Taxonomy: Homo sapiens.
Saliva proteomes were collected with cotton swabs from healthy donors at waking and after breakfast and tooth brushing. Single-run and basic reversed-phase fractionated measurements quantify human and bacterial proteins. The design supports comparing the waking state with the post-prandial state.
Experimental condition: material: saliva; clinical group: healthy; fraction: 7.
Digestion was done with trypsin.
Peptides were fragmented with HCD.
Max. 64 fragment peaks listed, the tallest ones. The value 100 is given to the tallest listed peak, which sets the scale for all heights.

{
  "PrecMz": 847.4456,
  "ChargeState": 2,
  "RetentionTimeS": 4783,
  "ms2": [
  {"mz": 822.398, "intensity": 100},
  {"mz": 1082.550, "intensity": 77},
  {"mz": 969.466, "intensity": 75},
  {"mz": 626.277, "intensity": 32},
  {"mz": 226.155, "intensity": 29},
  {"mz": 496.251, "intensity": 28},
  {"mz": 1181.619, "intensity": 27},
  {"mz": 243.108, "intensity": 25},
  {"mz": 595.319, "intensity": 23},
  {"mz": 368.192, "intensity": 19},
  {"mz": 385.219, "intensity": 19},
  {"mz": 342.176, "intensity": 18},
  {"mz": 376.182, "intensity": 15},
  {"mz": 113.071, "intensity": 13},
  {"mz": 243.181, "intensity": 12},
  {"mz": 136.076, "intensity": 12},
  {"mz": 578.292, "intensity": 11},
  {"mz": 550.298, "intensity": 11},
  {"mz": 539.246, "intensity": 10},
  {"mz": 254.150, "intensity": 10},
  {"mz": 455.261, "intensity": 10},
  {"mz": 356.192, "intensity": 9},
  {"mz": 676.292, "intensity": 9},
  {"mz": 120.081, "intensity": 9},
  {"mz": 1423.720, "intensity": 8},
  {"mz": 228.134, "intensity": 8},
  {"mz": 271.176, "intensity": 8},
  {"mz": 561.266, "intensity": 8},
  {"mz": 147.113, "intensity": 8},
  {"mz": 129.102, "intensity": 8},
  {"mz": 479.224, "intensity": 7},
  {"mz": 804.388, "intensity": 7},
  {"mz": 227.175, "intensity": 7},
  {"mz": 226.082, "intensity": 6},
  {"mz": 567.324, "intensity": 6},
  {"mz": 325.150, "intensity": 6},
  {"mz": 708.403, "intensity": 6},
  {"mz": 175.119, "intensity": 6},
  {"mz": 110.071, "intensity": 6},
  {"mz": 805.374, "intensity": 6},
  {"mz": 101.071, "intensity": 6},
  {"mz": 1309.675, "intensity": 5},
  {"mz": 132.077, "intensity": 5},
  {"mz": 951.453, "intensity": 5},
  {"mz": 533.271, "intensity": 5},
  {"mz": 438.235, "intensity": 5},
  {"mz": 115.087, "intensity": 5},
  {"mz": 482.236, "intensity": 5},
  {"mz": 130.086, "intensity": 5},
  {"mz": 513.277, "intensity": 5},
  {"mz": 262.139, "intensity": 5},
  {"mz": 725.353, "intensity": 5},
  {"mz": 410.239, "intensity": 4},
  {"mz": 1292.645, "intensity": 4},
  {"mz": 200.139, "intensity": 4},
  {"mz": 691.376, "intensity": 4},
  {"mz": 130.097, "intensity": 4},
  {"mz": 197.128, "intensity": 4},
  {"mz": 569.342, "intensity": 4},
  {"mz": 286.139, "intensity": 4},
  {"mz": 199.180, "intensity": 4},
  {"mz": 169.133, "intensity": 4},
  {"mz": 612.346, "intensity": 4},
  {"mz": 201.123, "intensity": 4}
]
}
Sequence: R[Deamidated]LNQVIFPVSYNDK
Match confidence: 99%
PTMs: citrullination on R1
Chemical formula: C77H120N20O23
Monoisotopic mass: 1692.8835 Da
Precursor error: -4.1 ppm
Matched intensity: 81%
Backbone bonds with an ion: 12 of 13
Protein's organism: Homo sapiens
Stretches of unproven order: R1-L2
Fragment assignments:
m/z 101.071: Q immonium
m/z 120.081: F immonium
m/z 129.102: y_1-H2O
m/z 130.086: y_1-NH3
m/z 130.097: a_1
m/z 136.076: Y immonium
m/z 147.113: y_1
m/z 169.133: int(PV-CO)
m/z 197.128: int(PV)
m/z 200.139: int(LN-CO)
m/z 228.134: int(LN)
m/z 243.108: int(NQ)
m/z 243.181: a_2
m/z 254.150: b_2-NH3
m/z 262.139: y_2
m/z 271.176: b_2
m/z 342.176: int(NQV)
m/z 356.192: int(LNQ)
m/z 368.192: b_3-NH3
m/z 376.182: y_3
m/z 385.219: b_3
m/z 455.261: int(LNQV)
m/z 496.251: b_4-NH3
m/z 513.277: b_4
m/z 533.271: y_9-NH3²⁺
m/z 539.246: y_4
m/z 561.266: int(PVSYN)
m/z 595.319: b_5-NH3
m/z 612.346: b_5
m/z 626.277: y_5
m/z 676.292: int(PVSYND)
m/z 708.403: b_6-NH3
m/z 725.353: y_6
m/z 804.388: y_7-H2O
m/z 805.374: y_7-NH3
m/z 822.398: y_7
m/z 951.453: y_8-H2O
m/z 969.466: y_8
m/z 1082.550: y_9
m/z 1181.619: y_10
m/z 1292.645: y_11-NH3
m/z 1309.675: y_11
m/z 1423.720: y_12